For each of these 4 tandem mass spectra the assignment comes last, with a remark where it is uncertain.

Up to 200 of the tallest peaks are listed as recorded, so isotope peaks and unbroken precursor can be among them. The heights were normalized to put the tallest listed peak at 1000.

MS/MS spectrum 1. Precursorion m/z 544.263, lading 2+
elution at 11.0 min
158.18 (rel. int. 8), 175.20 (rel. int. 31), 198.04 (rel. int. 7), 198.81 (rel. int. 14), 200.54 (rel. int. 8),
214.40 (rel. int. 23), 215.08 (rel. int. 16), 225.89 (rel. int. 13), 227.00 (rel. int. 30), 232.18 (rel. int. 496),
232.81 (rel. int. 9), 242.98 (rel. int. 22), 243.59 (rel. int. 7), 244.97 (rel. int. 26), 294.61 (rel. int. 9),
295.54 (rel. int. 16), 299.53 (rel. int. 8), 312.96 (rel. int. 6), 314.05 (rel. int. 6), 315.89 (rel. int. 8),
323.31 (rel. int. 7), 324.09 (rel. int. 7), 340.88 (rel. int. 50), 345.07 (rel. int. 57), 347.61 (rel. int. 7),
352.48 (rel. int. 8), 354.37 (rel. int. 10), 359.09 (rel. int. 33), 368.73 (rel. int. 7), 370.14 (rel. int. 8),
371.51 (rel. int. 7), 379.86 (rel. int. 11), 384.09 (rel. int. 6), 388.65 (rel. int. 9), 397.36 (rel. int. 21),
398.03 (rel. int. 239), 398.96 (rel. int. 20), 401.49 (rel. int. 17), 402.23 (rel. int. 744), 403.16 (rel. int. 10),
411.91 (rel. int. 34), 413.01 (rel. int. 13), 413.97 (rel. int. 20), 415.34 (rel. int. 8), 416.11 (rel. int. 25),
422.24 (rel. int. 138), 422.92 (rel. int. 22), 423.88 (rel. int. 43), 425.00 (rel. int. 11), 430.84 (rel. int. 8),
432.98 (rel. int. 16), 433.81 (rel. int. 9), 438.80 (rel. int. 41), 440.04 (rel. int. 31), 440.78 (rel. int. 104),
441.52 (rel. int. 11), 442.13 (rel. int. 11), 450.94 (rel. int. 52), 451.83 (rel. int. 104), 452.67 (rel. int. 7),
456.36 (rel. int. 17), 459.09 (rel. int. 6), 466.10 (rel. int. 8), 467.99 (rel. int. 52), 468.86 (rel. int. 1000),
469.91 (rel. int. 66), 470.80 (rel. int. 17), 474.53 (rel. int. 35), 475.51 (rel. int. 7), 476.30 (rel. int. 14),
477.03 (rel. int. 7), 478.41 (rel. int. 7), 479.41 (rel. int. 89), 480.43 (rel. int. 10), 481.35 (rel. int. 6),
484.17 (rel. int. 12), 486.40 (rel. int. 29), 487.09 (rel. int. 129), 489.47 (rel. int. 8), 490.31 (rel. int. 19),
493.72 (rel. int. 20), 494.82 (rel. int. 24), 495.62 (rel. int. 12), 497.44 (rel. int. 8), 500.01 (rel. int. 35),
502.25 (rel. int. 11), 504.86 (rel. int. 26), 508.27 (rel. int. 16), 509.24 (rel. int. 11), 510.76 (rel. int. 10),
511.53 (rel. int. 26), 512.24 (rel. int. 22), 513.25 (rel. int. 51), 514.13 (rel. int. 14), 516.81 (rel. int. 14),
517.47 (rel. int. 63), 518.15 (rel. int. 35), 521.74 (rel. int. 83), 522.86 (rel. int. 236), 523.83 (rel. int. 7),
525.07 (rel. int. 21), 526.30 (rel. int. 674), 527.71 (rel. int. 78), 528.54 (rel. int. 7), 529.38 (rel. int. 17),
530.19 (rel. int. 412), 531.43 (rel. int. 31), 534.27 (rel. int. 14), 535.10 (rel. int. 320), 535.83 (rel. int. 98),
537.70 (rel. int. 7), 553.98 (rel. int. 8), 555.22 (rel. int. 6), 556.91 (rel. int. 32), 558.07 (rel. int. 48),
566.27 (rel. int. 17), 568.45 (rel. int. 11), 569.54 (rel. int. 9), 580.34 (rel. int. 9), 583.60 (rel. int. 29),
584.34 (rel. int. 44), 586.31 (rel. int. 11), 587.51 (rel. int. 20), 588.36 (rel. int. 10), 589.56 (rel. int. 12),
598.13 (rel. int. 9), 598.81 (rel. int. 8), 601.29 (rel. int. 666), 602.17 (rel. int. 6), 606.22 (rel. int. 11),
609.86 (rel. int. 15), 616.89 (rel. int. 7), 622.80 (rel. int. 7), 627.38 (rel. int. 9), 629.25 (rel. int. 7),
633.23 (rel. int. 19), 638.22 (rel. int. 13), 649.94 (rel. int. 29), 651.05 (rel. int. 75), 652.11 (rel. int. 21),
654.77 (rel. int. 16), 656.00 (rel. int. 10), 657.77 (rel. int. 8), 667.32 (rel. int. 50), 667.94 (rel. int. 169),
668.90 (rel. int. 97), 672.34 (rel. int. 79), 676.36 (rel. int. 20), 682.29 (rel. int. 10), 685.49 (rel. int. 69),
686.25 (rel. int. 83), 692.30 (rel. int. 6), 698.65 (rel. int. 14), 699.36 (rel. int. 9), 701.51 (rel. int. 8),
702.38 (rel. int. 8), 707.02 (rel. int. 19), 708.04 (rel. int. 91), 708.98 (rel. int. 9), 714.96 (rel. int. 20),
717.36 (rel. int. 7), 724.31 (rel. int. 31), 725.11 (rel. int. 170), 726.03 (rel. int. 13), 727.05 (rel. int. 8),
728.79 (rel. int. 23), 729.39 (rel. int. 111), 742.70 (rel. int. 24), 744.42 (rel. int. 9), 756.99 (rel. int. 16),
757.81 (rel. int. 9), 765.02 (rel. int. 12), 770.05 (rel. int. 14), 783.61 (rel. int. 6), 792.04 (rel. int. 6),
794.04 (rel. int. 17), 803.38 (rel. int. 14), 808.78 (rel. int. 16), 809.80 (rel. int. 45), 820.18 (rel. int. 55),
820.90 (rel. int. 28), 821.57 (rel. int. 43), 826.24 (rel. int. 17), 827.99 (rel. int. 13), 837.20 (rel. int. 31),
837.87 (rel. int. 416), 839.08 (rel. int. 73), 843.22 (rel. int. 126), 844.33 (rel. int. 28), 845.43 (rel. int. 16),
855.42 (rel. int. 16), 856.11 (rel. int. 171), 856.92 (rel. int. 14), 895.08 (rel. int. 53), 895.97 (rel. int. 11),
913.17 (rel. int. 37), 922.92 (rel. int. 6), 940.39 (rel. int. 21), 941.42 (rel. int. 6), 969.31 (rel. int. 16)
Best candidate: EDNGAAQGLGR, 99%
What each peak is: 402.23: y4; 601.29: y6; 232.18: y2; 530.19: y5; 535.10: prec-H2O++; 398.03: b4-H2O; 422.24: y9++; 487.09: b5; 729.39: y8; 686.25: b7; 672.34: y7; 513.25: y5-NH3; 359.09: b3; 175.20: y1; 227.00: b2-H2O; 244.97: b2; 416.11: b4; 940.39: y10-H2O; 398.96: b4-H2O 13C; 514.13: y5-NH3 13C; 403.16: y4 13C; 602.17: y6 13C; 941.42: y10-H2O 13C

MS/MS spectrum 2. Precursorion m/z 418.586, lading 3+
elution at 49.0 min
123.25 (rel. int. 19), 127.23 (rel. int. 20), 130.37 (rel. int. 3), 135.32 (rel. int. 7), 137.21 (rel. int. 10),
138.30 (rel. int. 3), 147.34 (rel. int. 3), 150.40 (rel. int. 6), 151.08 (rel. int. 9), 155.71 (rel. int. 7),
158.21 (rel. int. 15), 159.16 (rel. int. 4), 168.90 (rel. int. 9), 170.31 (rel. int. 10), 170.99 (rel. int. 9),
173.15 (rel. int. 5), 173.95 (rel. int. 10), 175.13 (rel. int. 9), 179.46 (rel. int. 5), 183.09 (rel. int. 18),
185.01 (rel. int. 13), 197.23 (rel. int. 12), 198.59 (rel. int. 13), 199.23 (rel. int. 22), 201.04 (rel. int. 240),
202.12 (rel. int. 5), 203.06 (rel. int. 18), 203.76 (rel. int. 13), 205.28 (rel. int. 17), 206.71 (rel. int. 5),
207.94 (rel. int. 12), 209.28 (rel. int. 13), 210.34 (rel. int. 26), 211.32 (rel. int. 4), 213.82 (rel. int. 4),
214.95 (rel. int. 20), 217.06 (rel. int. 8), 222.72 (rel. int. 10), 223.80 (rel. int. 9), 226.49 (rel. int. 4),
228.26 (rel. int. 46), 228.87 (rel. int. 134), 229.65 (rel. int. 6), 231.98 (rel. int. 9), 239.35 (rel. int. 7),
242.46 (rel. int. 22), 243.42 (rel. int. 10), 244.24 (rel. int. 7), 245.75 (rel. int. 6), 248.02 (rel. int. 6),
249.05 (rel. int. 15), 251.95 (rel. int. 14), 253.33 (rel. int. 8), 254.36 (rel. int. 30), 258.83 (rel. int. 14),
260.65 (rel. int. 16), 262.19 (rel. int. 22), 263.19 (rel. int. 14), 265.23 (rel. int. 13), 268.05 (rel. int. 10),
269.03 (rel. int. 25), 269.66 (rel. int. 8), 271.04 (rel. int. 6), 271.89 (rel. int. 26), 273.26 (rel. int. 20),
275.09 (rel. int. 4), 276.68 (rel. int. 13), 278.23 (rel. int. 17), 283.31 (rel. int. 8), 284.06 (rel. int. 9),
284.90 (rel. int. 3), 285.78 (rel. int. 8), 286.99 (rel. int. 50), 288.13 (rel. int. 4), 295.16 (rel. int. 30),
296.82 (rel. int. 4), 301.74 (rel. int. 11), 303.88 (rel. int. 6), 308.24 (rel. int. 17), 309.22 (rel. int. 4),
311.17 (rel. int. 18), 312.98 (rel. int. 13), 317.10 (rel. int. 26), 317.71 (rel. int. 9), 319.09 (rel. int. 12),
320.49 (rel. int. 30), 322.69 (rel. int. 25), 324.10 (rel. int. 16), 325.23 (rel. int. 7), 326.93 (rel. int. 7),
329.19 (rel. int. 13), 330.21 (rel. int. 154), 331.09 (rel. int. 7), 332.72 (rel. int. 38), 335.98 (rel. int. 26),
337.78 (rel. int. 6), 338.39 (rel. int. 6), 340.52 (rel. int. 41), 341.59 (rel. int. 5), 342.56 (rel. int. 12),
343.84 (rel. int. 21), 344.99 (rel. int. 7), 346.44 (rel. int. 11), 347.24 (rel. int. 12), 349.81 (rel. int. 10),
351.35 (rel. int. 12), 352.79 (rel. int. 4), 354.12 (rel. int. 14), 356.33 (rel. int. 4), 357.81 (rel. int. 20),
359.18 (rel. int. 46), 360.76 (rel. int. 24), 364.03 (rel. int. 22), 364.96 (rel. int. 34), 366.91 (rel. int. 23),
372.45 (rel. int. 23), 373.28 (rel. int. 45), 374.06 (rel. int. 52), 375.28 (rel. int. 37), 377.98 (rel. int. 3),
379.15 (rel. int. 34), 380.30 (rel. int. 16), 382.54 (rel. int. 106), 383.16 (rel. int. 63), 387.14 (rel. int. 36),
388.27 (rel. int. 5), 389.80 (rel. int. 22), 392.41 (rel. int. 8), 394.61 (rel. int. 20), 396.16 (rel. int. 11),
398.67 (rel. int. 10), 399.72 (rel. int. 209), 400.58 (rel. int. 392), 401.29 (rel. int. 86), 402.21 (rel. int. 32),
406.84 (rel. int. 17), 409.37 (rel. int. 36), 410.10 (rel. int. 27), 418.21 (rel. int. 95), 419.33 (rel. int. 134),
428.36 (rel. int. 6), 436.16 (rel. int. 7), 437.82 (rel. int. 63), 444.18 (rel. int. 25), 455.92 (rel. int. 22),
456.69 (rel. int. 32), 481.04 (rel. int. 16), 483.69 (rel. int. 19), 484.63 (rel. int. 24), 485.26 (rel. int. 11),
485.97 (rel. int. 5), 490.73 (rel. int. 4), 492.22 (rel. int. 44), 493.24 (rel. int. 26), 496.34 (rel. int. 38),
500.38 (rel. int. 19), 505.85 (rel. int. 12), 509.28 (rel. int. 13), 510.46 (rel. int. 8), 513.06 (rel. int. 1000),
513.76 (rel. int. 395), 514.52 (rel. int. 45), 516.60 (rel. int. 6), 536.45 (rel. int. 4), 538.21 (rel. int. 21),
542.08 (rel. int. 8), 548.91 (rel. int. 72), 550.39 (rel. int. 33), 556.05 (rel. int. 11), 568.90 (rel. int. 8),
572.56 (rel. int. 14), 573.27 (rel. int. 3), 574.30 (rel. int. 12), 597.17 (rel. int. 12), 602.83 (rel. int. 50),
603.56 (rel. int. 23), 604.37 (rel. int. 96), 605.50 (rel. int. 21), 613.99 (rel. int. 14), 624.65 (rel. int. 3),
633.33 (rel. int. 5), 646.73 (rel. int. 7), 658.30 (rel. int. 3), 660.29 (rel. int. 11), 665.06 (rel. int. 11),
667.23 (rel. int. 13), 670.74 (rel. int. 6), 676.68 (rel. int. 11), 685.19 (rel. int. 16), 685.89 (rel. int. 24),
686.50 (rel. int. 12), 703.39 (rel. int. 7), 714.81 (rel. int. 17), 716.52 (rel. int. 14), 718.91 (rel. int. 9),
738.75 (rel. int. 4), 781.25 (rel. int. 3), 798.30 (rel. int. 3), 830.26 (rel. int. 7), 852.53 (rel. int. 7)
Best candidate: DLGGLIFIHLR, 85%; alternatively other, 15%
What each peak is: 513.06: y9++; 201.04: a2; 399.72: y6++; 228.87: b5++; 538.21: y4

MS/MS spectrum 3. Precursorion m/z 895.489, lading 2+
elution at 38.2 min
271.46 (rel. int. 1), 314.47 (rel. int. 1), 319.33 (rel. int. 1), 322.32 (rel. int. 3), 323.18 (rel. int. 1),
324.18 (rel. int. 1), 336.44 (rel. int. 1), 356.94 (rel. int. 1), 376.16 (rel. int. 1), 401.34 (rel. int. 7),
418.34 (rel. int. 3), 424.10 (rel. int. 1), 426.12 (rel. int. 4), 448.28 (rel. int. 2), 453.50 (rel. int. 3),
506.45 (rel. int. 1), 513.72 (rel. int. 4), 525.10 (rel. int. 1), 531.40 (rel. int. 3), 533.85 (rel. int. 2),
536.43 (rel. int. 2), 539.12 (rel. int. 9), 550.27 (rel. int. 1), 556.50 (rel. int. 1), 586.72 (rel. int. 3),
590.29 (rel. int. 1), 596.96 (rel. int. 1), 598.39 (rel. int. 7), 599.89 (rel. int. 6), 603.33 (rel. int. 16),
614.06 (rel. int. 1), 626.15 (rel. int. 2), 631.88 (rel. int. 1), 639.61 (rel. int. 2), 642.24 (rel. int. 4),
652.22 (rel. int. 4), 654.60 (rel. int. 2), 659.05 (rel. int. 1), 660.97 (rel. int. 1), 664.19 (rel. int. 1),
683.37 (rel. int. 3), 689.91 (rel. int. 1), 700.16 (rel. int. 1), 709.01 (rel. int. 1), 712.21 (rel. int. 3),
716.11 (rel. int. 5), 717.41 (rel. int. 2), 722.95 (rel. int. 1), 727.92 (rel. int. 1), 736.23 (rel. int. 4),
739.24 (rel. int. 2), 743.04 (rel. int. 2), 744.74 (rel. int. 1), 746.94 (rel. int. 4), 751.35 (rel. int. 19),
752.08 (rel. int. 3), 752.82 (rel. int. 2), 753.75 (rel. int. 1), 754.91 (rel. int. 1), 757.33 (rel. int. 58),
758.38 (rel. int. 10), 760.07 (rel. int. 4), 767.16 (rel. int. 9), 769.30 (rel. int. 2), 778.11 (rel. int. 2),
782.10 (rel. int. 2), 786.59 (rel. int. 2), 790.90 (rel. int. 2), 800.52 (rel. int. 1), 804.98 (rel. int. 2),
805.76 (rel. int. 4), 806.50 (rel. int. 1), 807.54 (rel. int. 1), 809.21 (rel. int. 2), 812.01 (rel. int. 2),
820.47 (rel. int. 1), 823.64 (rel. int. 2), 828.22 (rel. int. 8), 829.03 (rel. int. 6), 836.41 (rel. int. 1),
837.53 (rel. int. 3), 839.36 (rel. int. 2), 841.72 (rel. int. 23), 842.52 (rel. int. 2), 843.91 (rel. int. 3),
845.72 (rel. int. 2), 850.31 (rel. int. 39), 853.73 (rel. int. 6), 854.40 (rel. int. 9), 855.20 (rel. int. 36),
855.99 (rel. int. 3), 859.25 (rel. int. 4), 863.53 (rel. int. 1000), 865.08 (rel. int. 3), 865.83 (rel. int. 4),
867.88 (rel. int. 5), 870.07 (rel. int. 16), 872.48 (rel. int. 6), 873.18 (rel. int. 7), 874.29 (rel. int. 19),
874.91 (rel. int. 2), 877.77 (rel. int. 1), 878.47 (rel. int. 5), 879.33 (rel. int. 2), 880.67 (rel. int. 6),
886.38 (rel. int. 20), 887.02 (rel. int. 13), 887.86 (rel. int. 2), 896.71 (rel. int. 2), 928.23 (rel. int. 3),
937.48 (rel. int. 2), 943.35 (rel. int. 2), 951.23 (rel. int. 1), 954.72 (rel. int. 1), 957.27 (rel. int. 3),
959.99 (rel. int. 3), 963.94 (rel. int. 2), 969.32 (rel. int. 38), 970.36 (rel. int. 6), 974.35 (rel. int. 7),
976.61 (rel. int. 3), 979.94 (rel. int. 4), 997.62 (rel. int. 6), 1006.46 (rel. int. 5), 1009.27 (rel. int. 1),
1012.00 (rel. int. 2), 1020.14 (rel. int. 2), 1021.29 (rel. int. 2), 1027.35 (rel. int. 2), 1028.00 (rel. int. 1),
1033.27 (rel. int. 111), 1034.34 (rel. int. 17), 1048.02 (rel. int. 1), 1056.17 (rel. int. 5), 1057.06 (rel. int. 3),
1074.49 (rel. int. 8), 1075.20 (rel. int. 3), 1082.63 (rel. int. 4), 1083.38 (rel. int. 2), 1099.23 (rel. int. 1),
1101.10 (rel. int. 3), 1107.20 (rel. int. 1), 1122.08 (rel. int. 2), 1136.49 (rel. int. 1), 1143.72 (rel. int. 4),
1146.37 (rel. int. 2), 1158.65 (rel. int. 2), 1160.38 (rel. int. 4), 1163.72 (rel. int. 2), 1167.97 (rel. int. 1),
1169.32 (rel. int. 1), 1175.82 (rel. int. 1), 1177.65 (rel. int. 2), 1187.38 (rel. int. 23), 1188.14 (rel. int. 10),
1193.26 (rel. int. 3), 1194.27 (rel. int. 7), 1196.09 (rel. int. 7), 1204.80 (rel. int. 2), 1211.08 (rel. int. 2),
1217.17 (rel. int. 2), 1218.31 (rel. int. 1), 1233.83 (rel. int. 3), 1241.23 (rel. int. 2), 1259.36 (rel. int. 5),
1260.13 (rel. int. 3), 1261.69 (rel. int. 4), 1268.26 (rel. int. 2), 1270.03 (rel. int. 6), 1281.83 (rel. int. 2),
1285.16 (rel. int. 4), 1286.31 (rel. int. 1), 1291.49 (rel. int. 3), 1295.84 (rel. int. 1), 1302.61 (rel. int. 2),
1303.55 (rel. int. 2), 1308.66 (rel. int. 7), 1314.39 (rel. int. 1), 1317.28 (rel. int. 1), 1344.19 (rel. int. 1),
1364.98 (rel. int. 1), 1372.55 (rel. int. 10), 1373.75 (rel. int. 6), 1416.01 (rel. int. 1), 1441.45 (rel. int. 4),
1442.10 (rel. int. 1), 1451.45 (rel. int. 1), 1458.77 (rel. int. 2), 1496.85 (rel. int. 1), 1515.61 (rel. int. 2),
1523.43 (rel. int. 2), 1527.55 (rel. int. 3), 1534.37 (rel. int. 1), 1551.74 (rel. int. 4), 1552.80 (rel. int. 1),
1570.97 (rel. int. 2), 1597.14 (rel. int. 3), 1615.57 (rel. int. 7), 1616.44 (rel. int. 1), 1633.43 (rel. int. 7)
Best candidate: AM(+15.99)LRDLTTDLLINER, 60%; alternatively other, 40%
What each peak is: 1033.27: b9; 757.33: y6; 855.20: y7-NH3; 1187.38: y10; 886.38: prec-H2O++; 1034.34: b9 13C; 758.38: y6 13C

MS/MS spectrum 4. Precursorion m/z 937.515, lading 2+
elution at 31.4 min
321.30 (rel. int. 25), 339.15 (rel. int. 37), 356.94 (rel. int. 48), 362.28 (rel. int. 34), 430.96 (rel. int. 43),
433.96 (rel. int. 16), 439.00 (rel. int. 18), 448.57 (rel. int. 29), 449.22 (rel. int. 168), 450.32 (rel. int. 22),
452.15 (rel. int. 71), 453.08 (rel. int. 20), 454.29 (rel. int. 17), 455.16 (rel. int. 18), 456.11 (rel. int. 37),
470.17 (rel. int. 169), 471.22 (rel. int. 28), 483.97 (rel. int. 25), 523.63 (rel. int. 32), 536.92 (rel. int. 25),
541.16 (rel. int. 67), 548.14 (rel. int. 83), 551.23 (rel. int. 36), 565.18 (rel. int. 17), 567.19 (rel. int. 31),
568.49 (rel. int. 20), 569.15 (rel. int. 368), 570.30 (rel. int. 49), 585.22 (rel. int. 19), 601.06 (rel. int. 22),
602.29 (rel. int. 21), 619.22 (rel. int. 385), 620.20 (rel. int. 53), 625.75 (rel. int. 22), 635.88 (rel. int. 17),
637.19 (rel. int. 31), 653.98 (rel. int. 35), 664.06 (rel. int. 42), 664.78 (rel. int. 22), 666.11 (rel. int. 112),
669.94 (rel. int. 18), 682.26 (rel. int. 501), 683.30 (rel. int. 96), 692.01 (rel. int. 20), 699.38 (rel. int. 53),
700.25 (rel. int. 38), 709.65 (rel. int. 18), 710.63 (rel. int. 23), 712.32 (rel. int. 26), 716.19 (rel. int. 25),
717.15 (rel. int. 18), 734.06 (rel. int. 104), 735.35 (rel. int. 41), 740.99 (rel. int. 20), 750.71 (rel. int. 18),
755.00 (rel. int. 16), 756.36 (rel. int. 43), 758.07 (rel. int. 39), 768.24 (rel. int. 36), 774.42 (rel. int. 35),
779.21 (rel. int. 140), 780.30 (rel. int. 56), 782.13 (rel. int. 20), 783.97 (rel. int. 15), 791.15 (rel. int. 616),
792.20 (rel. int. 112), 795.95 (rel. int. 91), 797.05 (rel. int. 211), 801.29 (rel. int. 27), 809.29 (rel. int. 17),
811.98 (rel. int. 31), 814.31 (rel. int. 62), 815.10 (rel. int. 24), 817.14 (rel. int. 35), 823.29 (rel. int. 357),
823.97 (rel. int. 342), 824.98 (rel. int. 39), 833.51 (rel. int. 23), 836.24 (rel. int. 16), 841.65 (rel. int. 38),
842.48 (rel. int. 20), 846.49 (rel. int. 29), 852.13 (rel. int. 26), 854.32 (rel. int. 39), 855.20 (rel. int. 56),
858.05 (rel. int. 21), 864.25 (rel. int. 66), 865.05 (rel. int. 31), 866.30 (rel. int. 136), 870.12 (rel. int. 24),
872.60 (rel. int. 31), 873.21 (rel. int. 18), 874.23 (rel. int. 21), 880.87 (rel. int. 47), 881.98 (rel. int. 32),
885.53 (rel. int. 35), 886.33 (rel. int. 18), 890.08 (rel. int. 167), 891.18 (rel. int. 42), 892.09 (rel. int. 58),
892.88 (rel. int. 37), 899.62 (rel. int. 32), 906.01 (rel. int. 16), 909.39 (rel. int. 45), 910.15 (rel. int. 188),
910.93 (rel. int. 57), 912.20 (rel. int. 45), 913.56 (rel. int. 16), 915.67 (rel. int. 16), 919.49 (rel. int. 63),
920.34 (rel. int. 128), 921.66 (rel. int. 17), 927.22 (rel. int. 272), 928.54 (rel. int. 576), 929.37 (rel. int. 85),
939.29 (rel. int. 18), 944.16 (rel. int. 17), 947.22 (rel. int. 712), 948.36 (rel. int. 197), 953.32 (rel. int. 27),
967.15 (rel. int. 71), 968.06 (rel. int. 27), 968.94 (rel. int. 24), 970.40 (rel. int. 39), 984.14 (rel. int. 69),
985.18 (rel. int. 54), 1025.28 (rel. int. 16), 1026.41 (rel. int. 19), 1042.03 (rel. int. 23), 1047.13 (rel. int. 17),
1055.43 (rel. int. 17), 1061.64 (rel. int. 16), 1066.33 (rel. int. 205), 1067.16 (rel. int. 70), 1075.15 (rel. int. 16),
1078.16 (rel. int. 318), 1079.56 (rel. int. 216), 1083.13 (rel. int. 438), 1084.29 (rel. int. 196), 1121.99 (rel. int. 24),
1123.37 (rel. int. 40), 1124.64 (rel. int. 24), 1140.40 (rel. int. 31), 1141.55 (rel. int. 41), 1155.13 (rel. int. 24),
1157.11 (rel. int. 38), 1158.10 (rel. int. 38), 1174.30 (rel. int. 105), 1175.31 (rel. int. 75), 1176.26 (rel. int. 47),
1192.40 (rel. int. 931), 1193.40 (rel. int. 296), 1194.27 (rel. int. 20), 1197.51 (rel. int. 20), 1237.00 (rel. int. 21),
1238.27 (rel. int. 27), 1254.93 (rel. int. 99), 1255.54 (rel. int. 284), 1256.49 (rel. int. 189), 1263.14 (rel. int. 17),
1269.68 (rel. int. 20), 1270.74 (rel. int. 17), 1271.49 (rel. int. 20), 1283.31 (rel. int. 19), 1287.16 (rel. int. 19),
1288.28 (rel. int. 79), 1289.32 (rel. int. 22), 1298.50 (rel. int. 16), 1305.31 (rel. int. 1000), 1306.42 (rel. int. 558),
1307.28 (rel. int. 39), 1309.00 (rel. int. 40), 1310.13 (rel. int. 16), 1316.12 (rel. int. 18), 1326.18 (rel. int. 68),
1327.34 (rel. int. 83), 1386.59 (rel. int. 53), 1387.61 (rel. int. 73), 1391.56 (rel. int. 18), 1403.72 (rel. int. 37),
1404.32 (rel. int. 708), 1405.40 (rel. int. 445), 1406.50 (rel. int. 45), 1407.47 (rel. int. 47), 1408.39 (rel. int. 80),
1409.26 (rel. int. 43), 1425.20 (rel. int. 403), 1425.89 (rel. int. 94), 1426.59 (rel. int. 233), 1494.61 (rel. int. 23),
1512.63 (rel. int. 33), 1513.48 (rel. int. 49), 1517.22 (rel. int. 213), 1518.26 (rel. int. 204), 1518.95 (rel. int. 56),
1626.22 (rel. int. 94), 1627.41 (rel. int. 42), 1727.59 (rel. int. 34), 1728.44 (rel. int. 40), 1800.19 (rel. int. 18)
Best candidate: IDKIVINMGVGDAVSNTK, 99%
What each peak is: 1305.31: y13; 1192.40: y12; 947.22: y10; 1404.32: y14; 791.15: y8; 928.54: prec-H2O++; 1306.42: y13 13C; 682.26: b6; 1405.40: y14 13C; 619.22: y6; 569.15: b5; 823.29: y16++; 1078.16: y11; 1193.40: y12 13C; 1255.54: b12; 927.22: b8; 1066.33: b10-NH3; 948.36: y10 13C; 1256.49: b12 13C; 910.15: b8-NH3; 470.17: b4; 449.22: y4; 890.08: y9; 779.21: b7-NH3; 792.20: y8 13C; 1174.30: y12-H2O; 734.06: y7; 683.30: b6 13C; 548.14: y5; 1408.39: b14-NH3; 452.15: b4-H2O; 1067.16: b10-NH3 13C; 541.16: a5; 780.30: b7-NH3 13C; 620.20: y6 13C; 570.30: b5 13C; 356.94: b3; 1407.47: b14-H2O; 909.39: b8-H2O; 430.96: y4-H2O; 1409.26: b14-NH3 13C; 891.18: y9 13C; 1123.37: b11-NH3; 1728.44: b17 13C; 768.24: a7; 551.23: b5-H2O; 1727.59: b17; 1512.63: b15; 1140.40: b11; 471.22: b4 13C; 716.19: y7-H2O; 1494.61: b15-H2O; 601.06: y6-H2O; 450.32: y4 13C

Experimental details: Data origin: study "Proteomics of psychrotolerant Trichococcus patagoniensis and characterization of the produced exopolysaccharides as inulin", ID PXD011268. Species of origin: Trichococcus patagoniensis. Cells lysed by French press; 40 µg protein run briefly on SDS gel, Coomassie stained, reduced and carbamidomethylated, cut into 4 slices, in-gel trypsin digestion; nanoLC–LTQ-Orbitrap XL MS/MS. Peptides were generated by digestion with trypsin. Fragment ions were generated by CID. The fragment scans are low resolution (about ±0.5 m/z).